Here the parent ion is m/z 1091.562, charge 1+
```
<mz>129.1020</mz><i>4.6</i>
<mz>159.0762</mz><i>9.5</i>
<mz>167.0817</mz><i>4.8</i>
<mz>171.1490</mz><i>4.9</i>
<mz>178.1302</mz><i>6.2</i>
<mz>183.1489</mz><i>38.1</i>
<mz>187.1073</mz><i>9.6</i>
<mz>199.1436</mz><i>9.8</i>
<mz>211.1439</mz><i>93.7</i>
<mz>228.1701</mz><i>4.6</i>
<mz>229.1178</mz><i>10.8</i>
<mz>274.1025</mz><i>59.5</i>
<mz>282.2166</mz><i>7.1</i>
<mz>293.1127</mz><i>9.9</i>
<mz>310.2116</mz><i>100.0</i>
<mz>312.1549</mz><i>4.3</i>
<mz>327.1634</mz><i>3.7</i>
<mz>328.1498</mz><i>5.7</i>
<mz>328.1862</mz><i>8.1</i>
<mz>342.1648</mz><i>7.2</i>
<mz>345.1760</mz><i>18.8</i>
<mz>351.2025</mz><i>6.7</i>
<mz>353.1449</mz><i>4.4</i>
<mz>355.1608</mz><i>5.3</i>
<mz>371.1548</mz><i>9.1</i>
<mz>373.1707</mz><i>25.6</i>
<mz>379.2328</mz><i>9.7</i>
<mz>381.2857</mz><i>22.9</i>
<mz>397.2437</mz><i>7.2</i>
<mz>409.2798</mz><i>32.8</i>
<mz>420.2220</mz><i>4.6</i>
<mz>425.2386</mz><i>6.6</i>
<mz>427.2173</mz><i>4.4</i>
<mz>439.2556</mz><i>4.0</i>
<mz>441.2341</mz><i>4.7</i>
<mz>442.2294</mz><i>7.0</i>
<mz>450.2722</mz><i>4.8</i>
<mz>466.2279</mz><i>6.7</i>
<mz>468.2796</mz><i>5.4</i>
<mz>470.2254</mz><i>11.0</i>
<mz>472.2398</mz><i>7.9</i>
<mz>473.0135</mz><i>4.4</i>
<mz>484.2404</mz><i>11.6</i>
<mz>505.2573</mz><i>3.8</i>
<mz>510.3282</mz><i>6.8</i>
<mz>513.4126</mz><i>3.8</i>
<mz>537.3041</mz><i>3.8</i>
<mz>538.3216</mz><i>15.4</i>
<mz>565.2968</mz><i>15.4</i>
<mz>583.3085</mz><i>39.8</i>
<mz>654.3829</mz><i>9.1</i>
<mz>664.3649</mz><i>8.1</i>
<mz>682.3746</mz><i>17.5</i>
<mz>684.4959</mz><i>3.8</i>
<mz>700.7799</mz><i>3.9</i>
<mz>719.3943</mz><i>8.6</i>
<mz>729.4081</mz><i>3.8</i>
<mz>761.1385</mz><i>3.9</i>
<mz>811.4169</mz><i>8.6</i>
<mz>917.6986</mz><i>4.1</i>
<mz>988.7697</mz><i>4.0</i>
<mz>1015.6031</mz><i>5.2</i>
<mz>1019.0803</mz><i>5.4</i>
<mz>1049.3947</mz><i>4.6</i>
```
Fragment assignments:
  719.39 y6+
  159.08 b2+ +SA
  274.10 b3+ +D
  373.17 b4+ +V
  470.23 b5+ +P
  583.31 b6+ +L
  682.37 b7+ +V
  293.11 y2-H2O+
  565.30 b6-H2O+
  664.36 b7-H2O+
  345.18 a4+
  442.23 a5+
  654.38 a7+
  310.21 internal VPL
  312.15 internal DVP
  328.19 internal VVE
  409.28 internal VPLV
  425.24 internal DVPL
  538.32 internal PLVVE
Best match: SADVPLVVEY 0.99
Modifications: none
Formula: C50H78N10O17
Intensity explained: 50%
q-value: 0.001
Protein: Proliferating cell nuclear antigen (PCNA, P12004)
Protein positions: 230-239
Stretches of unproven order: S1-A2, V8-Y10

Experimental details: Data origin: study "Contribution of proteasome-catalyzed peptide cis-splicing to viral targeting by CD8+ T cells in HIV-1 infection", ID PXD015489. The sample derives from Homo sapiens. Recorded for this sample: strain: C8166; material: T cell line cells; treatment: uninfected; extract: HLA class I-bound peptides (W6/32 immunoprecipitation). The peptides were not produced by a protease digestion step. Data acquired on Orbitrap Fusion Lumos.